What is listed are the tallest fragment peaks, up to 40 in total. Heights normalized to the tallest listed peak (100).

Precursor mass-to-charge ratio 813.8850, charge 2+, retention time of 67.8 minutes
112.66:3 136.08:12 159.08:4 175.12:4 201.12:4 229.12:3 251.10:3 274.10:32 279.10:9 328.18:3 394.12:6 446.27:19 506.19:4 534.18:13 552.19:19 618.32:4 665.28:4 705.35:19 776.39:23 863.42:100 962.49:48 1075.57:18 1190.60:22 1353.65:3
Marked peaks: 136.08: immonium Y | 159.08: b2 | 175.12: y1 | 201.12: SL internal | 229.12: DL internal | 251.10: DY-CO internal | 274.10: b3 | 279.10: DY internal | 394.12: DYD internal | 446.27: y4 | 534.18: b5-H2O | 552.19: b5 | 618.32: y6 | 665.28: b6 | 705.35: y7 | 776.39: y8 | 863.42: y9 | 962.49: y10 | 1075.57: y11 | 1190.60: y12 | 1353.65: y13
Peptide: TGDYDLVSASGDASLR
Match probability: 99%
PTMs: none | Molecular formula: C67H107N19O28 | Matched intensity: 97% | Cleavages seen: 11 of 15 | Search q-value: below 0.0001 | Neutral mass: 1625.755 Da

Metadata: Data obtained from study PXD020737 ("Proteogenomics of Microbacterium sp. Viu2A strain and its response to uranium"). The sample analysed here came from Microbacterium sp. Conditions of this sample: strain: Viu2A. The proteins were cleaved with trypsin. What were the spectra measured on? Q Exactive HF.